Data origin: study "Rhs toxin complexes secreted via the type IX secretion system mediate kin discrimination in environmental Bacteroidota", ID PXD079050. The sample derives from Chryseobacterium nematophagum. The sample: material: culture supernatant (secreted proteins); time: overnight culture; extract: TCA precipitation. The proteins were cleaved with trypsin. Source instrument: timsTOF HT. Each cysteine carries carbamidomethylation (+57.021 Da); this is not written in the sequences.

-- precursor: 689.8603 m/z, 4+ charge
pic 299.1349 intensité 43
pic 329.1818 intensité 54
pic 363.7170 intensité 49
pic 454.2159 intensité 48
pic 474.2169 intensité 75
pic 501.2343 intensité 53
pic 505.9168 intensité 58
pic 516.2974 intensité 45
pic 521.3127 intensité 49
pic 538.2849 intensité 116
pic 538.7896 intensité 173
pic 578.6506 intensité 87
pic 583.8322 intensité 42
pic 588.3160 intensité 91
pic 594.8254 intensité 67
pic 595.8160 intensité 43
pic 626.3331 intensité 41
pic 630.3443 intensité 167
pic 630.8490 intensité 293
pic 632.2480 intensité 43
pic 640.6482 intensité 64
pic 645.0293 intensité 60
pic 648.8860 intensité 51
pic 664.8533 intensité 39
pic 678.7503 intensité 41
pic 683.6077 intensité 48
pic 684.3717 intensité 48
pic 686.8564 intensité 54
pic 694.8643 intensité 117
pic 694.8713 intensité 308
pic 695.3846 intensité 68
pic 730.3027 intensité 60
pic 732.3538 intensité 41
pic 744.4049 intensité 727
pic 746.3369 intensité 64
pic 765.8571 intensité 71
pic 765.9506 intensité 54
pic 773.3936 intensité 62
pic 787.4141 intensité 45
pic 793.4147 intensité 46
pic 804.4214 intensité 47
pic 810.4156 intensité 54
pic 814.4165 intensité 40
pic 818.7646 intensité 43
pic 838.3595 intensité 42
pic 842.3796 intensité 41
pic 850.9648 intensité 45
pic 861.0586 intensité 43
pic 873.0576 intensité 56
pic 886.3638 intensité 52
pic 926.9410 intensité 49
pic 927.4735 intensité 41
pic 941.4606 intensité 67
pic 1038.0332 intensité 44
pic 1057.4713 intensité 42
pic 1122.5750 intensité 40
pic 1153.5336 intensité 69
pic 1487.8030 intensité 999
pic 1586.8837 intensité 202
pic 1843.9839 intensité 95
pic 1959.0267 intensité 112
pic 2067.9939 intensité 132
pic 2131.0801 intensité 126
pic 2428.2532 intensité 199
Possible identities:
#1 TNIPSLGDDSGLVVEALDGRPGIFSAR, 0.90
Mods: none | Molecular formula: C119H194N34O41 | Matched intensity: 49% | Cleavages seen: 12 of 26 | From protein: dITP/XTP pyrophosphatase (rdgB, A0A3M7L966) | Organism: Chryseobacterium nematophagum | Neutral mass: 2755.412 Da
Explained peaks: y14 (1487.8030) | y14^2 (744.4049) | y15 (1586.8837) | y24 (2428.2532) | y12^2 (630.3443) | y21 (2131.0801) | y13^2 (694.8643) | y10^2 (538.2849) | y19 (1959.0267) | y18 (1843.9839) | b12-NH3 (1153.5336) | y11^2 (594.8254) | b3 (329.1818) | b11 (1057.4713) | y22^2 (1122.5750)